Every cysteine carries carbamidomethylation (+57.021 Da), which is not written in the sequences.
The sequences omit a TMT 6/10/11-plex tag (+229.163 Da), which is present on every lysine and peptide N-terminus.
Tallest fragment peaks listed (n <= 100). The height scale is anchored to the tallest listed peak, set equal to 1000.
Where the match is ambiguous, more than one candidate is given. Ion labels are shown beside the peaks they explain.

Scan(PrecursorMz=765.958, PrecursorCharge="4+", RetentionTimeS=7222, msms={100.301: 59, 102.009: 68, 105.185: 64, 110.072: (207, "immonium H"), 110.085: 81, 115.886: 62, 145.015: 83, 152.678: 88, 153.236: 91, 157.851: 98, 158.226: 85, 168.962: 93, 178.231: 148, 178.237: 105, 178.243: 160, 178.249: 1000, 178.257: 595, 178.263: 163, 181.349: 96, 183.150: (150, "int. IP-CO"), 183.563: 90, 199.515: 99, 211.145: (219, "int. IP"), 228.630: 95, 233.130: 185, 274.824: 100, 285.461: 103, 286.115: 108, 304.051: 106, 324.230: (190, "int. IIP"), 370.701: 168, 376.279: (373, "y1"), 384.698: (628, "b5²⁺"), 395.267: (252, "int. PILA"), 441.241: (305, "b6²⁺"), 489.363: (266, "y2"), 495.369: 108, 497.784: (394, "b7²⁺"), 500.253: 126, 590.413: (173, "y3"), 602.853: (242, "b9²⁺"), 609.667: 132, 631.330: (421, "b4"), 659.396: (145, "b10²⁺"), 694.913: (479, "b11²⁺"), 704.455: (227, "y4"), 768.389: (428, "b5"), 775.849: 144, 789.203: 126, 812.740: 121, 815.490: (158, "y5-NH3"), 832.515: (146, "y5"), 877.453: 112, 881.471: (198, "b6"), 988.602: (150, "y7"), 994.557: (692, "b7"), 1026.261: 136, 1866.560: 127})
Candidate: AESNHIIPILALPLPYTGVQNTIK (prob. 99%)
Elemental formula: C136[13C]8H236N32[15N]2O38 | Bonds covered: 13 of 23 | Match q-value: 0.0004 | Protein: Lipolytic protein G-D-S-L family (Dhaf_4411, B8FVL4) | Protein positions: 145-168 | Protein's organism: Desulfitobacterium hafniense | Observed mass: 3059.803 Da

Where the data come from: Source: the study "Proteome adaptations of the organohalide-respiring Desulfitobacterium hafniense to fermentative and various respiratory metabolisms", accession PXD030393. Derived from Desulfitobacterium hafniense DCB-2. The protein sample was treated with trypsin for digestion. Instrument: Orbitrap Fusion Lumos; fragmentation: HCD.